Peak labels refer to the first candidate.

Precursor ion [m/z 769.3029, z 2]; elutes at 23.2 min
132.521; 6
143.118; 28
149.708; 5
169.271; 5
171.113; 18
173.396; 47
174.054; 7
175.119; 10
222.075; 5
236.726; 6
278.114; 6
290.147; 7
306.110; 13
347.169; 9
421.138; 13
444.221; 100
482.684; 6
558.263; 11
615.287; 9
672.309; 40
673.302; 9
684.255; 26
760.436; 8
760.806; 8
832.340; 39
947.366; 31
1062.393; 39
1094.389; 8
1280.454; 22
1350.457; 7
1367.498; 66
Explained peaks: 175.12 y1 +R, 290.15 y2 +D, 347.17 y3 +G, 444.22 y4 +P, 558.26 y5 +N, 615.29 y6 +G, 672.31 y7 +G, 832.34 y8 +C(cam), 947.37 y9 +D, 1062.39 y10 +D, 1280.45 y11 +W(diox), 1367.50 y12 +S, 684.26 y12++, 171.11 b2 +AV, 1094.39 b10, 1350.46 y12-NH3, 143.12 a2, 278.11 internal SW(diox)-CO, 306.11 internal SW(diox), 421.14 internal SW(diox)D
Best candidate: AVSW(diox)DDC(cam)GGNPGDR, probability 90%
Elemental formula: C60H88N20O26S | Precursor mass error: +0.9 ppm | Bond coverage: 12 of 13 | Organism: Ferrimicrobium acidiphilum | Stretches of unproven order: A1-V2

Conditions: The sample was obtained from Ferrimicrobium acidiphilum DSM 19497. The sample: run type: fraction series; strain: DSM 19497; material: cells; fraction: basic reverse phase fraction 04. The protein sample was treated with trypsin for digestion. Mass spectrometer Orbitrap Fusion, fragmentation HCD.